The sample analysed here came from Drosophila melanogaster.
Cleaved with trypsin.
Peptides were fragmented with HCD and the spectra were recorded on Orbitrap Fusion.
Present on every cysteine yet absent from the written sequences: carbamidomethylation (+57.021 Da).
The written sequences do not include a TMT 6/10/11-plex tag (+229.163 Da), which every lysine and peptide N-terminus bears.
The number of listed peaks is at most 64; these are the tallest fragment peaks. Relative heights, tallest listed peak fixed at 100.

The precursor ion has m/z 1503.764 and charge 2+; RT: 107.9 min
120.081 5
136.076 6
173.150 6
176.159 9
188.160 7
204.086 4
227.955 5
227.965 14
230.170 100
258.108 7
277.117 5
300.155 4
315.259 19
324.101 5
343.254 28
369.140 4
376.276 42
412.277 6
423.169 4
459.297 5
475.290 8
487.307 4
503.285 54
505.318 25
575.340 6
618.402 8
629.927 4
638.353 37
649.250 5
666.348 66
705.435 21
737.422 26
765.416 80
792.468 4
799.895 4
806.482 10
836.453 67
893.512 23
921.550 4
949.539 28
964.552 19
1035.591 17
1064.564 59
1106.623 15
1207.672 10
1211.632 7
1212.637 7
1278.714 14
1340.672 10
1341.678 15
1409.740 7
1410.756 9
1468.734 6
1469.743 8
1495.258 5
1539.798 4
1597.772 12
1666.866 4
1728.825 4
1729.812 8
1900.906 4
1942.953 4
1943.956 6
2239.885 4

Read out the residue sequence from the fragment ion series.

The neutral mass of the precursor (m/z 1503.764, 2+) is 3005.513 Da.

In the y series, reading runs from the C-terminus and begins at water plus a proton (19.018):
y1 376.276: +357.258 = K(+229.16)
y2 505.318: +129.042 = E
y3 618.402: +113.084 = L/I
y4 705.435: +87.033 = S
y5 806.482: +101.047 = T
y6 893.512: +87.030 = S
y7 964.552: +71.040 = A
y8 1035.591: +71.039 = A
y9 1106.623: +71.032 = A
y10 1207.672: +101.049 = T
y11 1278.714: +71.042 = A
y12 1409.740: +131.026 = M
y 1942.953: +533.213 = a gap, left open
Gap from the last y ion to MH+: 1063.57 = a gap, left open

b fragments, read from the N-terminus, starting with one proton (1.007):
b1 343.254: +342.247 = L/I with the terminal +229.16
b2 503.285: +160.031 = C(+57.02)
b3 666.348: +163.063 = Y
b4 765.416: +99.068 = V
b5 836.453: +71.037 = A
b6 949.539: +113.086 = L/I
b7 1064.564: +115.025 = D
b8 1211.632: +147.068 = F
b9 1340.672: +129.040 = E
b10 1468.734: +128.062 = Q
b11 1597.772: +129.038 = E
b12 1728.825: +131.053 = M
b14 1900.906: +172.081 = a gap that could be A + T

Calculated mass 3005.513 Da; matched peptide LCYVALDFEQEMATAAASTSLEK. The steps do not tell L from I, so the letters chosen there are not shown by the ladders.

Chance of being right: 99%
Matched peaks: 120.081 immonium F, 136.076 immonium Y, 230.170 cleaved tag, 258.108 int. EQ, 277.117 int. FE, 300.155 int. ALD, 315.259 a1+, 324.101 int. CY, 343.254 b1+, 376.276 y1+, 423.169 int. CYV, 475.290 a2+, 487.307 y2-H2O+, 503.285 b2+, 505.318 y2+, 618.402 y3+, 638.353 a3+, 666.348 b3+, 705.435 y4+, 737.422 a4+, 765.416 b4+, 806.482 y5+, 836.453 b5+, 893.512 y6+, 949.539 b6+, 964.552 y7+, 1035.591 y8+, 1064.564 b7+, 1106.623 y9+, 1207.672 y10+, 1211.632 b8+, 1212.637 b8+ isotope, 1278.714 y11+, 1340.672 b9+, 1341.678 b9+ isotope, 1409.740 y12+, 1468.734 b10+, 1469.743 b10+ isotope, 1495.258 parent-NH3++, 1597.772 b11+, 1728.825 b12+, 1900.906 b14+, 1942.953 y16+, 1943.956 y16+ isotope